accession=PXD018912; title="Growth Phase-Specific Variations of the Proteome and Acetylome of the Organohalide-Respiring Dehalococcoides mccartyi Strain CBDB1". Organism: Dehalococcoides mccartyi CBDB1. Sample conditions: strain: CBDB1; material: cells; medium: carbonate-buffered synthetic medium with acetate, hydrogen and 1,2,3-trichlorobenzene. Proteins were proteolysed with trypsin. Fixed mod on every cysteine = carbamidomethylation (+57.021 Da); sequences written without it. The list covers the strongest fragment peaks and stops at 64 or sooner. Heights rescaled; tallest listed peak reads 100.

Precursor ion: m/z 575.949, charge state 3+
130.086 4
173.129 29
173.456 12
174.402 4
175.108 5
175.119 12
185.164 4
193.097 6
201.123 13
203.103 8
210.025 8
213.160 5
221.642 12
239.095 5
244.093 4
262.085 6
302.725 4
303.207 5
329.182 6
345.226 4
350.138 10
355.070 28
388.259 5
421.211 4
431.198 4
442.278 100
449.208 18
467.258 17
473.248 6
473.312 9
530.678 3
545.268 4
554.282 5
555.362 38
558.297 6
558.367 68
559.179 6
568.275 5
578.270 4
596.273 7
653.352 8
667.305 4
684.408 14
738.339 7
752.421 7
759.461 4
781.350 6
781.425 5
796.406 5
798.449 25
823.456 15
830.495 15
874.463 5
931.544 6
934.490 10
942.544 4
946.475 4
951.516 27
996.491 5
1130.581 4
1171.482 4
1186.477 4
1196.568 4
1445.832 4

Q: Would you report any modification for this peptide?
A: Yes, the peptide is modified: oxidation on M3 and oxidation on M8.

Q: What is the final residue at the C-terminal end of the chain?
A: The residue is arginine (R).

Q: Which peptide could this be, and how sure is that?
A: TTM(+15.99)VFGQM(+15.99)NELPAVR
Match probability: 99%

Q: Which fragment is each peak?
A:
m/z 175.119: y1
m/z 345.226: y3
m/z 442.278: y4
m/z 221.642: y4²⁺
m/z 555.362: y5
m/z 684.408: y6
m/z 798.449: y7
m/z 473.248: y8²⁺
m/z 1130.581: y10
m/z 203.103: b2
m/z 350.138: b3
m/z 449.208: b4
m/z 596.273: b5
m/z 781.350: b7
m/z 1171.482: b10
m/z 781.425: y7-NH3
m/z 431.198: b4-H2O
m/z 578.270: b5-H2O
m/z 175.108: a2
m/z 421.211: a4
m/z 244.093: internal NE
m/z 262.085: internal M(+15.99)N

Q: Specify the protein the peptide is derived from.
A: ATP synthase subunit beta (atpD, Q3ZZT7), residues 203 to 217.

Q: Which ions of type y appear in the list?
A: y1, y3, y4, y5, y6, y7, y8 and y10.